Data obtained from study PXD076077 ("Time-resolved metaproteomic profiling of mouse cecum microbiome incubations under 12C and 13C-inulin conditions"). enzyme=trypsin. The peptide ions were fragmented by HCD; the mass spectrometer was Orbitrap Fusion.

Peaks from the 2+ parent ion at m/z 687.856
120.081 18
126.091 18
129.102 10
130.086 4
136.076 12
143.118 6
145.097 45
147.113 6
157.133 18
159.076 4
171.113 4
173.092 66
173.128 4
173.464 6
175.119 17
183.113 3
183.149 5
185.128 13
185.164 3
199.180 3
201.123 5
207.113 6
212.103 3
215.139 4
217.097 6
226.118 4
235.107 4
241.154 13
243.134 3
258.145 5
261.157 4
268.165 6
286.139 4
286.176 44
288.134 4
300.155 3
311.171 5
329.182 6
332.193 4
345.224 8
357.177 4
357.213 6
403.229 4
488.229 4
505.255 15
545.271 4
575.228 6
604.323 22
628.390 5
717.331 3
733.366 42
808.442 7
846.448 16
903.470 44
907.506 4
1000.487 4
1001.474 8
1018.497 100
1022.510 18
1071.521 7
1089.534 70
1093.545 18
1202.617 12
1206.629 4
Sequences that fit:
- TALAN[+0.9840]GIEVC[+57.0215]GIR (99%)
Modifications: deamidation on N5 and carbamidomethylation on C10 | Molecular formula: C57H99N17O20S | Calculated monoisotopic mass: 1373.6973 Da | Intensity explained: 72% | Bond coverage: 10 of 12 | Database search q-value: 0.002 | Observed mass: 1373.697 Da | Residues the ladder does not order: T1-A2, G11-I12
What each peak is:
- GI-CO internal, 143.12
- a2, 145.10
- AL-CO internal, 157.13
- GI internal, 171.11
- b2, 173.09
- y1, 175.12
- AL internal, 185.13
- IE-CO internal, 215.14
- IE internal, 243.13
- b3-H2O, 268.17
- N[+0.9840]GI internal, 286.14
- b3, 286.18
- LAN[+0.9840] internal, 300.16
- y3, 345.22
- LAN[+0.9840]G internal, 357.18
- b4, 357.21
- y4-NH3, 488.23
- y4, 505.26
- y10++, 545.27
- y5, 604.32
- y6, 733.37
- y7, 846.45
- y8, 903.47
- y9-H2O, 1000.49
- y9-NH3, 1001.47
- y9, 1018.50
- y10-H2O, 1071.52
- y10, 1089.53
- y11, 1202.62